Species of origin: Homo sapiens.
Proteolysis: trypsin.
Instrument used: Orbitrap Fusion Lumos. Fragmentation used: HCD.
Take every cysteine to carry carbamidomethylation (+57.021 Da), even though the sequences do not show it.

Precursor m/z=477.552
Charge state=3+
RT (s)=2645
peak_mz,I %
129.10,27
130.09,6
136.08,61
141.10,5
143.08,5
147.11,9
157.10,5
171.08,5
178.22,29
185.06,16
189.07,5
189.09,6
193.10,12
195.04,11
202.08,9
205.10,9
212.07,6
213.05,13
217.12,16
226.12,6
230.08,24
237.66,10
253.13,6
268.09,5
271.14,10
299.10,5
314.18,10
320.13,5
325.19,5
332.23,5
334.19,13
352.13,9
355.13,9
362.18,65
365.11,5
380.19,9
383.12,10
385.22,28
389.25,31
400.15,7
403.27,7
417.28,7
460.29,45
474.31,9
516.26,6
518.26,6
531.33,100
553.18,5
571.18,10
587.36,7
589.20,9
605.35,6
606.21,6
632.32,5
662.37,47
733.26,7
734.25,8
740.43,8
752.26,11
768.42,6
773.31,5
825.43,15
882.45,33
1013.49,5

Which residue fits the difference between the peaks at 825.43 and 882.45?
The match is glycine (G): gap 57.02, residue mass 57.02.

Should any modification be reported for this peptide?
Yes. Modification(s): a diglycine remnant of ubiquitin on K11.

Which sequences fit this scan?
1) DNSTMGYMAAK(gg)K (0.99)

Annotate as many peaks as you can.
y4: 531.33
Y immonium: 136.08
y5: 662.37
y3: 460.29
y7: 882.45
y2: 389.25
internal AAK(gg): 385.22
y1-H2O: 129.10
b2: 230.08
y6: 825.43
b2-NH3: 213.05
b7-NH3: 752.26
internal AK(gg): 314.18
y1: 147.11
a2: 202.08
internal MGY: 352.13
b4-H2O: 400.15
b2-H2O: 212.07
internal ST: 189.09
y1-NH3: 130.09
b6: 606.21
internal AA: 143.08
y8: 1013.49
internal ST-H2O: 171.08
b3-H2O: 299.10
internal MG: 189.07

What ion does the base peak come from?
That's y4 at m/z 531.33, in other words the last 4 residues (AAKK), charge 1+.

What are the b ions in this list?
b2 and b6.